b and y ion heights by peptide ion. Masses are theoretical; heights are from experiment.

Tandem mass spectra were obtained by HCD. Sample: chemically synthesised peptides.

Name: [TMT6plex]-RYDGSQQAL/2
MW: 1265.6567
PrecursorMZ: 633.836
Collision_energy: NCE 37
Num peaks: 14
132.102 140 y1
203.139 140 y2
386.271 60 b1
404.711 70 b5^2
468.740 350 b6^2
532.770 999 b7^2
546.288 50 y5
549.335 30 b2
568.288 310 b8^2
664.362 150 b3
721.383 40 b4
808.415 60 b5
936.474 190 b6
1064.532 90 b7

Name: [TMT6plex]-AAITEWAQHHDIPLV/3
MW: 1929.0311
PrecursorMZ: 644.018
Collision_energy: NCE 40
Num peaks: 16
118.086 60 y1
231.170 170 y2
301.207 230 b1
328.223 180 y3
372.244 330 b2
485.328 400 b3
586.376 230 b4
619.330 140 b9^2
687.859 120 b10^2
715.419 649 b5
745.373 999 b11^2
801.915 60 b12^2
901.498 140 b6
972.535 180 b7
1100.594 260 b8
1237.653 30 b9

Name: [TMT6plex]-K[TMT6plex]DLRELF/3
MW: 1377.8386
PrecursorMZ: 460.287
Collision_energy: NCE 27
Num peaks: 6
166.086 190 y1
351.731 999 b2^2
408.273 50 b3^2
486.324 30 b4^2
677.398 420 y5
792.425 40 y6